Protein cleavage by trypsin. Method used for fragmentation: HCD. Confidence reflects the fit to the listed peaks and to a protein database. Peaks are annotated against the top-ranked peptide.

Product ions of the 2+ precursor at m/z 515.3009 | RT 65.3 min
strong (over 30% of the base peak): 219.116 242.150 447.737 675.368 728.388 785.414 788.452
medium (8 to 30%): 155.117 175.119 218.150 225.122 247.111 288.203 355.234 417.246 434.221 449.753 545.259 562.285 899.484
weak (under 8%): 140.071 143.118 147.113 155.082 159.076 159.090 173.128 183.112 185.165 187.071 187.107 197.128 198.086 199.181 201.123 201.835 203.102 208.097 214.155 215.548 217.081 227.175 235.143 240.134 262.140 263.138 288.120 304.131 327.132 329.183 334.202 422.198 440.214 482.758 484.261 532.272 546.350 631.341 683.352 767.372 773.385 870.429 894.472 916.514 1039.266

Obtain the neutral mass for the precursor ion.
1028.587 Da, where the mass equals 2 times (m/z − 1.00728).

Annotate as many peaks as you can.
* 147.11 = y1
* 218.15 = y2
* 434.22 = y4
* 562.29 = y5
* 675.37 = y6
* 788.45 = y7
* 916.51 = y8
* 242.15 = b2
* 355.23 = b3
* 201.12 = y2-NH3
* 329.18 = y3-H2O
* 545.26 = y5-NH3
* 899.48 = y8-NH3
* 449.75 = y8-H2O++
* 225.12 = b2-NH3
* 214.16 = a2
* 199.18 = int IL-CO
* 217.08 = int SE
* 227.18 = int IL
* 288.12 = int SEA

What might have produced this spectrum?
IQILQSEAK
Match confidence: 99%
Likely also present: M(ox)VGPVDEIR/2 at m/z 516.26, with y1 175.12, b2 247.11, y2 288.20, b3 304.13, y3 417.25, y4 532.27, y5 631.34, y6 728.39, y7 785.41